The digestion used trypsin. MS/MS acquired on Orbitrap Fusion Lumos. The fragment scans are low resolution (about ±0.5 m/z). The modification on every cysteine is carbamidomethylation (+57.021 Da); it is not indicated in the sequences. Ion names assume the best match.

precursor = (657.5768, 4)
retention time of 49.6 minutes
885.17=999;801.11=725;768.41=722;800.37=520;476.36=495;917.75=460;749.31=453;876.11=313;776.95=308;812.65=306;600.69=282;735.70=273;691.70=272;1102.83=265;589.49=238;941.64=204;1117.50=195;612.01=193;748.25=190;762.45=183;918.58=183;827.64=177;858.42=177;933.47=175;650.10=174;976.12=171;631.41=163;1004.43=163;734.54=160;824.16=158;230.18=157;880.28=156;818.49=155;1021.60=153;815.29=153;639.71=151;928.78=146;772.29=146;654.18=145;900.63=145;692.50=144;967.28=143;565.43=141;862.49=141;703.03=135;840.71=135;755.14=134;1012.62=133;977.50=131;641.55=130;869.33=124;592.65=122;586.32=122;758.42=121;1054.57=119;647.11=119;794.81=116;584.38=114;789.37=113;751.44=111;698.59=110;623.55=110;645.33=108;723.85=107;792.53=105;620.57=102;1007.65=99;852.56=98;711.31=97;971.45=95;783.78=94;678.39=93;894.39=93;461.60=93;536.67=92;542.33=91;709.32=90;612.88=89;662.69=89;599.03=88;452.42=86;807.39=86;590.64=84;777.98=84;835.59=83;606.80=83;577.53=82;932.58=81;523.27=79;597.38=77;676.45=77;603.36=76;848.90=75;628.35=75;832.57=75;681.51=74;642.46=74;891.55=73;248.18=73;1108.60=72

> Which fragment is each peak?
762.45: y5; 1117.50: y9; 523.27: y13(3+); 917.75: y16(2+) +PLG; 1102.83: y19(2+) +PCL; 800.37: y21(3+) +PP; 230.18: b2 +TQ; 681.51: b6; 891.55: b8 +LP; 858.42: y6-H2O; 623.55: b12(2+) or y10(2+); 735.70: y12(2+) or y19(3+); 812.65: y14(2+) or b15(2+); 876.11: y6 or b17(2+); 933.47: y7 or b18(2+); 1004.43: y8 or b9

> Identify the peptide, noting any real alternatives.
TQPPPCLPLGPSHKLAGNYYCTR [99%]

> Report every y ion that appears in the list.
y5, y9, y13, y16, y19 and y21.

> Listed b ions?
b2, b6 and b8.

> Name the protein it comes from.
NADH dehydrogenase [ubiquinone] 1 alpha subcomplex subunit 7 (NDUFA7, A0ABM5ELT4), residues 35 to 57.